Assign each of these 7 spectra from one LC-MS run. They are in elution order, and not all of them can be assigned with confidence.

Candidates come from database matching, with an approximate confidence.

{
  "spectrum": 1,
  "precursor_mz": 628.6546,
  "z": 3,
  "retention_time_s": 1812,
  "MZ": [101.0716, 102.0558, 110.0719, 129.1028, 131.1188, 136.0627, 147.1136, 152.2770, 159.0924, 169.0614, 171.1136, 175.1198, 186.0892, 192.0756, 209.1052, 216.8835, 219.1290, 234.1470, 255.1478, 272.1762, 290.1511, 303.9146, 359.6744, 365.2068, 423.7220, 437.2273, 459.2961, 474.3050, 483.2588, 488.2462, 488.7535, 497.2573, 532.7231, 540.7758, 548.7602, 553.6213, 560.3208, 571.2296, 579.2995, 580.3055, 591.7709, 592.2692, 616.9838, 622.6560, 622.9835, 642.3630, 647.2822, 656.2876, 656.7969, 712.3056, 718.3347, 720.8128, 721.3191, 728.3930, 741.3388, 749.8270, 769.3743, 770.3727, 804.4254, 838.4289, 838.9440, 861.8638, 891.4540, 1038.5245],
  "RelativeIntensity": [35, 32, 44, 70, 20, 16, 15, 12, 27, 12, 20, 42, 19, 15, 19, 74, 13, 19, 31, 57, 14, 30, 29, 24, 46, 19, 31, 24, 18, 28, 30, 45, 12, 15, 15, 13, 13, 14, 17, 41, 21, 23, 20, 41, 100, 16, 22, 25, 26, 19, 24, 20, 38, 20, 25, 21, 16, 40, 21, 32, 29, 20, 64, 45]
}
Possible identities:
1) RAHHTDKFSSQDSIVR - 0.90
Chemical formula: C79H126N28O26; Calculated mass: 1882.9398 Da; Explained intensity: 36%; From protein: Protein-glutamine gamma-glutamyltransferase E (Tgm3, Q08189); Taxon: Mus musculus
Fragment assignments:
p-NH3+++: 622.9835
y8+: 891.4540
b7++: 423.7220
b8++: 497.2573
y9+: 1038.5245
imm H: 110.0719
y1+: 175.1198
p-H2O+++: 622.6560
imm Q: 101.0716
b6++: 359.6744
b8-H2O++: 488.2462
b6+: 718.3347
y4+: 474.3050
b3+: 365.2068
y7+: 804.4254
y8-H2O++: 437.2273
b9++: 540.7758

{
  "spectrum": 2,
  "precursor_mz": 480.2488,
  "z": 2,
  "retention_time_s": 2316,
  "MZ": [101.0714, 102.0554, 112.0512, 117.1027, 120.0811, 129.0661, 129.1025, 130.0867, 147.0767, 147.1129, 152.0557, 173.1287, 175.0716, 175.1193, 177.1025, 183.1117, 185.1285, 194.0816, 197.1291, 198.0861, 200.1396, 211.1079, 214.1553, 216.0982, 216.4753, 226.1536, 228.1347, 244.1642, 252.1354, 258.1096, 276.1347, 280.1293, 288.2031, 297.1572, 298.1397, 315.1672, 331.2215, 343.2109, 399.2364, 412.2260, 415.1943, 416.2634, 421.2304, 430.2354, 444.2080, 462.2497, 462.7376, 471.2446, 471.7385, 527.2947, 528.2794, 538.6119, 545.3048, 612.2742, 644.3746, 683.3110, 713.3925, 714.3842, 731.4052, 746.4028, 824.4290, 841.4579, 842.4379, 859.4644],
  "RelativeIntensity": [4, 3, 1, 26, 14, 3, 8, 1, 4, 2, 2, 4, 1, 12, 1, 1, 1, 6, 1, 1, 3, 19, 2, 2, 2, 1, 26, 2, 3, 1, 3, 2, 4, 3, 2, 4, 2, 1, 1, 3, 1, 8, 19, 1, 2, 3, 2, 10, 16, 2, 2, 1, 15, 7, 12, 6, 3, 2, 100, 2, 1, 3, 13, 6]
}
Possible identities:
1) EEREQIR - 0.60
2) another sequence or form - 0.40
Fragment assignments:
p-NH3++: 471.7385
y4+: 545.3048
y1+: 175.1193
p-H2O++: 471.2446
y3+: 416.2634
y2+: 288.2031
imm Q: 101.0714
a1+: 102.0554
y4-NH3+: 528.2794
y4-H2O+: 527.2947
y3-NH3+: 399.2364
b3+: 415.1943

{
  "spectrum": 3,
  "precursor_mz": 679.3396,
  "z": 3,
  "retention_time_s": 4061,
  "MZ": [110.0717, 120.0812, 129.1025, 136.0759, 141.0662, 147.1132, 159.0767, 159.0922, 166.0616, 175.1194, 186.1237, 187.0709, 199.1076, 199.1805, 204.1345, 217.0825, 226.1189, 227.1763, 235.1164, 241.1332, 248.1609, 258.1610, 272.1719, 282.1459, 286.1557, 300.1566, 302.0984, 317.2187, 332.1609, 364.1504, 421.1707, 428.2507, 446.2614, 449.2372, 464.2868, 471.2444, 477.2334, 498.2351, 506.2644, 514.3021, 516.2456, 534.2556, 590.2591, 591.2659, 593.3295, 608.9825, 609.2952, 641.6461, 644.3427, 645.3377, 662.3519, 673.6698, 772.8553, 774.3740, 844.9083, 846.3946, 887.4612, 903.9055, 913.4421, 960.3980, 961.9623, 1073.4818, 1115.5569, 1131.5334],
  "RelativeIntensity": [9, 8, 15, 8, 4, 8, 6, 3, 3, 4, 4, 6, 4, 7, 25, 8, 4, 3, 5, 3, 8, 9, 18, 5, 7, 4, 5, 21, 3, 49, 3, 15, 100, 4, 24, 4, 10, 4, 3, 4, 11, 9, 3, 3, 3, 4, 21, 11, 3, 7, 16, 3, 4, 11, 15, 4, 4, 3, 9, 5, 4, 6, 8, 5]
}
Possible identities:
1) IPHWERGEESAVMLEPR - 0.99
Chemical formula: C89H138N26O27S; Calculated mass: 2034.9945 Da; Explained intensity: 18%; From protein: Carboxypeptidase Q (Cpq, Q9WVJ3); Taxon: Mus musculus
Fragment assignments:
y11++: 609.2952
y2+: 272.1719
y14++: 844.9083
y16+++: 641.6461
y15++: 913.4421
imm H: 110.0717
y5+: 645.3377
y16++: 961.9623
y1+: 175.1194
y4+: 514.3021
p-NH3+++: 673.6698
imm W: 159.0922

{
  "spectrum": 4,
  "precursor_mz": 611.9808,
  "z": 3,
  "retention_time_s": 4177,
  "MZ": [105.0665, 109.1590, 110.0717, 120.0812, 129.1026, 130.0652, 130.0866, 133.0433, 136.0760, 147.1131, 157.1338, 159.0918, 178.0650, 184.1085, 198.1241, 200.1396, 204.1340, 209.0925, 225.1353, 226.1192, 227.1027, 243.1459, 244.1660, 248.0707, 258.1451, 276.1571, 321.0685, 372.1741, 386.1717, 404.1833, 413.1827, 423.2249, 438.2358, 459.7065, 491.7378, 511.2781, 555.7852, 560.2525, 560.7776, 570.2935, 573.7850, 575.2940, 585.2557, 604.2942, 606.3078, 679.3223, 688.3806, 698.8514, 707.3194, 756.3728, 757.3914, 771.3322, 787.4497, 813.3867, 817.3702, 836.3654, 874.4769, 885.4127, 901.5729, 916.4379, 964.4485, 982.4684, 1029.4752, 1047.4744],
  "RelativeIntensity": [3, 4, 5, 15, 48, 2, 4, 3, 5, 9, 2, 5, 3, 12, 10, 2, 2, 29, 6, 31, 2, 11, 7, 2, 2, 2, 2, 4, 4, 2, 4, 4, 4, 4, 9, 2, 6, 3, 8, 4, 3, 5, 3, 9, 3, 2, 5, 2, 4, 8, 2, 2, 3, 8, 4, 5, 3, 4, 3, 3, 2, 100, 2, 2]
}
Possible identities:
1) NLRDQADFSVLHYAGK - 0.99
Chemical formula: C81H124N24O25; Calculated mass: 1832.9169 Da; Explained intensity: 31%; From protein: Myosin-14 (Myh14, Q6URW6); Taxon: Mus musculus
Fragment assignments:
y1-H2O+: 129.1026
imm F: 120.0812
b3-NH3++: 184.1085
y1+: 147.1131
b7+: 813.3867
y6+: 688.3806
imm H: 110.0717
imm Y: 136.0760
y5+: 575.2940
y1-NH3+: 130.0866
y4+: 438.2358
b10++: 573.7850
y8+: 874.4769
y7+: 787.4497
p-NH3+++: 606.3078
a2+: 200.1396
b9-H2O+: 1029.4752
y3-NH3+: 258.1451
b9+: 1047.4744
b12++: 698.8514
y9++: 511.2781
y2+: 204.1340
Probable co-eluting peptide: NKPEWFFEK (2+, m/z 612.81): b2+ 243.1459, y2+ 276.1571, y3+ 423.2249, y4+ 570.2935, y5+ 756.3728, y6+ 885.4127, y7+ 982.4684

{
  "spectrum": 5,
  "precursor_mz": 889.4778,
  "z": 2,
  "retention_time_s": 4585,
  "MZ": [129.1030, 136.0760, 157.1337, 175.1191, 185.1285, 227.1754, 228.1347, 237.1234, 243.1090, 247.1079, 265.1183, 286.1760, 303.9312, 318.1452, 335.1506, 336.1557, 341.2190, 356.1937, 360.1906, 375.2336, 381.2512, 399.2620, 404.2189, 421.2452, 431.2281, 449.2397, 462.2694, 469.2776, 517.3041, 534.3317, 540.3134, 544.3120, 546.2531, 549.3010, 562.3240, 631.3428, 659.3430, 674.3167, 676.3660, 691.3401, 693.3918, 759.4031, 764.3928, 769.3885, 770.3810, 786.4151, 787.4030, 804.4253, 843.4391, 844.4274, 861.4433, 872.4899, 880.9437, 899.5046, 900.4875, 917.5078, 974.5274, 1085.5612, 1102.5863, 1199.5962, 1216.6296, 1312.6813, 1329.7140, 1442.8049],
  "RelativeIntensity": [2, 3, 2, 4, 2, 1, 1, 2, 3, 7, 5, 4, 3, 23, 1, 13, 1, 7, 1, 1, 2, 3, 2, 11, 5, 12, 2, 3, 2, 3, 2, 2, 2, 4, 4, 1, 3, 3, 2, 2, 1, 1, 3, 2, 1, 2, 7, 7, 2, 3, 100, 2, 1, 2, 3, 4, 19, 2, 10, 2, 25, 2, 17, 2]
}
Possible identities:
1) YTAILNQIPSQSSSIR - 0.99
Chemical formula: C77H128N22O26; Calculated mass: 1776.9370 Da; Explained intensity: 91%; From protein: Collagen alpha-1(XIV) chain (Col14a1, Q80X19); Taxon: Mus musculus
Fragment assignments:
y8+: 861.4433
y11+: 1216.6296
b3-H2O+: 318.1452
y9+: 974.5274
y12+: 1329.7140
b3+: 336.1557
b4+: 449.2397
a4+: 421.2452
y10+: 1102.5863
b7+: 804.4253
b2-H2O+: 247.1079
int. LNQ: 356.1937
b7-NH3+: 787.4030
y8++: 431.2281
b2+: 265.1183
int. TAI: 286.1760
y5+: 549.3010
b5+: 562.3240
y1+: 175.1191
b8+: 917.5078
int. ILNQ: 469.2776
imm Y: 136.0760
y7+: 764.3928
b6-NH3+: 659.3430
b8-NH3+: 900.4875
int. TAIL: 399.2620
int. NQ: 243.1090
a5+: 534.3317
b5-H2O+: 544.3120
y11-NH3+: 1199.5962
b6+: 676.3660
y4+: 462.2694
a2+: 237.1234
y10-NH3+: 1085.5612
b7-H2O+: 786.4151
int. AI-CO: 157.1337
y12-NH3+: 1312.6813
y8-H2O+: 843.4391
b8-H2O+: 899.5046
int. AI: 185.1285
y13+: 1442.8049
y3+: 375.2336
int. ILN: 341.2190
int. IL: 227.1754
int. LN: 228.1347

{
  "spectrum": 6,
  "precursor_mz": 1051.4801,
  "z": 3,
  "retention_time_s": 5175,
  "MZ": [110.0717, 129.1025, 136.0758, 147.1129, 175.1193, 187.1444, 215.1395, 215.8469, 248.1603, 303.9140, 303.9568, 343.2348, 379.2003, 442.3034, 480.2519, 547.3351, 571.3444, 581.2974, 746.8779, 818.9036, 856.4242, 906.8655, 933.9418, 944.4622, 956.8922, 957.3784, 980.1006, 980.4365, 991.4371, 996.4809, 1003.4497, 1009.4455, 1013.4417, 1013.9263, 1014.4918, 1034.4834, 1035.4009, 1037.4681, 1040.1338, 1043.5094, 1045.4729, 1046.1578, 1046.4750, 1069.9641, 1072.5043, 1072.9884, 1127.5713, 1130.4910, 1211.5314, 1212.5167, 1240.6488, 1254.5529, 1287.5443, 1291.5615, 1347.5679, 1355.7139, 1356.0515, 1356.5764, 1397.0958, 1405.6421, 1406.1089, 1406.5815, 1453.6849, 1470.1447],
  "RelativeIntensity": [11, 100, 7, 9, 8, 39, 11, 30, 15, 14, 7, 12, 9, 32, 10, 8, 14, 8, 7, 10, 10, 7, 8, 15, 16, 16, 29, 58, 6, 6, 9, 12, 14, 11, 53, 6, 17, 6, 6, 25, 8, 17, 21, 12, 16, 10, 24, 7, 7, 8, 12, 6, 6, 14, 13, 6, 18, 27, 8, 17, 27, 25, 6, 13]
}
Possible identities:
1) TIKVEC[+57.0215]YDYDNDGSHDLIGTFQTTMTK - 0.99
Chemical formula: C135H206N34O49S2; Calculated mass: 3151.4114 Da; Explained intensity: 59%; From protein: Copine-3 (Cpne3, Q8BT60); Taxon: Mus musculus
Fragment assignments:
y1-H2O+: 129.1025
y25+++ iso1: 980.4365
y9+: 1014.4918
a2+: 187.1444
b4+: 442.3034
y25+++: 980.1006
y10+: 1127.5713
y23++: 1356.0515
b16++: 956.8922
y2+: 248.1603
y22++: 1291.5615
b17++: 1013.4417
b5+: 571.3444
y23-NH3++: 1347.5679
y11+: 1240.6488
b18++: 1069.9641
b3+: 343.2348
imm H: 110.0717
b2+: 215.1395
y15++: 818.9036
y7+: 856.4242
y4+: 480.2519
y3+: 379.2003
y1+: 147.1129
p-H2O+++: 1045.4729
y5+: 581.2974
y24-NH3++: 1397.0958
y21++: 1211.5314
imm Y: 136.0758
y13++: 746.8779
y9-H2O+: 996.4809
b10+: 1287.5443

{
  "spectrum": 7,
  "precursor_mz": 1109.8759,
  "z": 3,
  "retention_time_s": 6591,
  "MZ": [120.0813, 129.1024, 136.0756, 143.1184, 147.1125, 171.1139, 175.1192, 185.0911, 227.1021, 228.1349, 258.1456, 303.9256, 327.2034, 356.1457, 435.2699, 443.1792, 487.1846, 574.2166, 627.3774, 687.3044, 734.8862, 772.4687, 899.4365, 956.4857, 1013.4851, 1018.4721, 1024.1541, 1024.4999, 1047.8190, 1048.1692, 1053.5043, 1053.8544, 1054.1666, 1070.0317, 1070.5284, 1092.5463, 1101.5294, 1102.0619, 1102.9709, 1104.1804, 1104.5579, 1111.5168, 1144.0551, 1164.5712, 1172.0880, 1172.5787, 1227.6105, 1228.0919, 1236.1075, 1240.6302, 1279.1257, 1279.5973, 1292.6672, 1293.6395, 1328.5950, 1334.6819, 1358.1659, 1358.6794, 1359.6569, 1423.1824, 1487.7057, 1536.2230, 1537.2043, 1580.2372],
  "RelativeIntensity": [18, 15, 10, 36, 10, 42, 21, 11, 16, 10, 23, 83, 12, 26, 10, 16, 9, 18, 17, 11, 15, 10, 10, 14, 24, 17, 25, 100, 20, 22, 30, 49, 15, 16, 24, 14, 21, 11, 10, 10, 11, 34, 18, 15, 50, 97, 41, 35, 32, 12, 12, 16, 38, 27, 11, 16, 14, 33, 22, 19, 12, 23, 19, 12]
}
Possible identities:
1) AVSPEEMLQGFLNNNSHLDKDC[+57.0215]GELILQR - 0.90
Chemical formula: C141H227N41O48S2; Calculated mass: 3326.6024 Da; Explained intensity: 31%; From protein: Serine hydrolase-like protein (Serhl, Q9EPB5); Taxon: Mus musculus
Fragment assignments:
y20++: 1172.0880
b2+: 171.1139
y21-NH3++: 1227.6105
y22++: 1292.6672
a2+: 143.1184
y21++: 1236.1075
int. PEE: 356.1457
y17++: 1013.4851
y18++ iso1: 1070.5284
b3+: 258.1456
y1+: 175.1192
imm F: 120.0813
int. SPEE: 443.1792
y18++: 1070.0317
y16++: 956.4857
y23++: 1358.1659
y15++: 899.4365
p-NH3+++: 1104.1804
int. PEEM: 487.1846

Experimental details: The sample derives from Mus musculus. Experimental condition: genotype: wild type; health: healthy. The protease used was trypsin. MS2 spectra: HCD, acquired on Q Exactive HF-X.